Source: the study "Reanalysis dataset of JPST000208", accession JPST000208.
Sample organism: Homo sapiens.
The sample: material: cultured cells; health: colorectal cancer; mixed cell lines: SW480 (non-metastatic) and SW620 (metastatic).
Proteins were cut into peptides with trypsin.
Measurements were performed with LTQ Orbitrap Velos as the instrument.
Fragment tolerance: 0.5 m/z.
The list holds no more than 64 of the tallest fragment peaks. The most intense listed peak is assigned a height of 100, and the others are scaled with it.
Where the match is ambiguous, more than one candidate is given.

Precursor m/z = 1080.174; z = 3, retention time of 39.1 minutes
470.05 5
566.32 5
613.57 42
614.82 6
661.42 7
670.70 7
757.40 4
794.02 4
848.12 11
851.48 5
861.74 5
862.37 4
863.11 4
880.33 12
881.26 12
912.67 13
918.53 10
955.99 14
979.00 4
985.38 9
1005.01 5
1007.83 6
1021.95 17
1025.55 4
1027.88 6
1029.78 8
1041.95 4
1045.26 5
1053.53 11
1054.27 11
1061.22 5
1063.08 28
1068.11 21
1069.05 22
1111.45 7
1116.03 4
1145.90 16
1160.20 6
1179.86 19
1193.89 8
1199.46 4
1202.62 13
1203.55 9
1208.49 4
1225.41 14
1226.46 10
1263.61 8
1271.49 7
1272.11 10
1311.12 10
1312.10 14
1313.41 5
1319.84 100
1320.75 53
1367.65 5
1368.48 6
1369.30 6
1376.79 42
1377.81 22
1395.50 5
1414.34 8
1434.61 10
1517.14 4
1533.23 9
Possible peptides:
  GTQSLNPHNDYC(cam)QHFVDTGHRPQNFIR, probability 90%
PTMs: carbamidomethylation on C12 | Chemical formula: C139H204N46O43S | Share of listed intensity explained: 37% | Protein match: N(6)-adenosine-methyltransferase non-catalytic subunit METTL14 (METTL14, Q9HCE5) | Protein's organism: Homo sapiens | Order not fixed by the main ion series: G1-S4, N9-Q13, F15-D17, T18-R27
Labelled peaks: 613.57 y10^2+, 757.40 y6-NH3, 794.02 y13^2+, 848.12 y20^3+, 862.37 y14^2+, 880.33 y21^3+, 955.99 y23^3+, 1145.90 y18^2+ or b20-H2O^2+, 1202.62 y19^2+, 1225.41 y10, 1226.46 y10 isotope, 1319.84 y21^2+, 1367.65 y22-H2O^2+, 1376.79 y22^2+